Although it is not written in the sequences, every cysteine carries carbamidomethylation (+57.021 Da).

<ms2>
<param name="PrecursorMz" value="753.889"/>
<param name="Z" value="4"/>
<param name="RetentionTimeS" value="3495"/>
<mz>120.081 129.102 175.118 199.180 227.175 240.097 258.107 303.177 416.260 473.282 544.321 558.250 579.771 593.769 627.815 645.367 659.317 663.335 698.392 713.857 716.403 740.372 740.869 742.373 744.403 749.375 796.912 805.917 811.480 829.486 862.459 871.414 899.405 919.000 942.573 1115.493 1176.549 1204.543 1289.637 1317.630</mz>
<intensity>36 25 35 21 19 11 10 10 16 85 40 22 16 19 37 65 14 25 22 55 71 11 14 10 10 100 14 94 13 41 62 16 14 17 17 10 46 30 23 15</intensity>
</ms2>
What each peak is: 175.118: y1 | 627.815: y10²⁺ | 663.335: y11²⁺ | 713.857: y12²⁺ | 749.375: y13²⁺ | 805.917: y14²⁺ | 862.459: y15²⁺ | 919.000: y16²⁺ | 742.373: b6 | 871.414: b7 | 1176.549: b10 | 1289.637: b11 | 740.372: y13-H2O²⁺ | 740.869: y13-NH3²⁺ | 796.912: y14-H2O²⁺ | 579.771: b10-H2O²⁺ | 199.180: II-CO internal | 227.175: II internal | 240.097: EQ-H2O internal | 258.107: EQ internal | 120.081: immonium F
Proposed sequence: KLDEQQEFSAIILATAGLQRMGWHNR (highly likely)
Modified residues: none; Chemical formula: C132H210N40O39S; Theoretical neutral mass: 3011.5400 Da; Matched intensity: 56%; Bonds covered: 10 of 25; Source protein: Porphobilinogen deaminase (HMBS, P08397); Residues whose order the peaks leave open: K1-Q6, F8-A10, G17-N25

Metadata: Species sampled: Homo sapiens. Enzyme: trypsin. These are HCD spectra.